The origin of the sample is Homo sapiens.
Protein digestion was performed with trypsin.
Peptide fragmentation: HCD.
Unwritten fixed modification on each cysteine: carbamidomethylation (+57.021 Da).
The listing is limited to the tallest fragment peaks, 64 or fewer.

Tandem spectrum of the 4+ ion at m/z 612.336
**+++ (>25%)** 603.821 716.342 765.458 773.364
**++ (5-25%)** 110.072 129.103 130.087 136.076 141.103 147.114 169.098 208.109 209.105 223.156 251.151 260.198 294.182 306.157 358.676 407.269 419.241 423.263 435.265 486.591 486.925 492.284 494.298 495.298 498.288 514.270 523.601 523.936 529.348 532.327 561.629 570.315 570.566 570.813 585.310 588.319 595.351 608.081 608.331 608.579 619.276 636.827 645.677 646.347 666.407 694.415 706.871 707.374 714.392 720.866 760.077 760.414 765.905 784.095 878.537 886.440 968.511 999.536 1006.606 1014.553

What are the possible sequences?
PAHILQEKEEQHQLAVTAYLK
Conf.: 0.99

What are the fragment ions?
- 110.072: imm(H)
- 129.103: y1-H2O
- 130.087: y1-NH3
- 136.076: imm(Y)
- 141.103: a2
- 147.114: y1
- 169.098: b2
- 260.198: y2
- 306.157: b3
- 419.241: b4
- 423.263: y3
- 494.298: y4
- 523.601: b13^3
- 523.936: b13^3 13C
- 532.327: b5
- 570.315: y19^4
- 570.566: y19^4 13C
- 570.813: y19^4 13C2
- 595.351: y5
- 608.081: precursor-NH3^4
- 608.331: precursor-NH3^4 13C
- 608.579: precursor-NH3^4 13C2
- 694.415: y6
- 714.392: y18^3
- 720.866: b12^2
- 760.077: y19^3
- 760.414: y19^3 13C
- 765.458: y7
- 878.537: y8
- 968.511: b17-NH3^2
- 1006.606: y9
- 1014.553: y17^2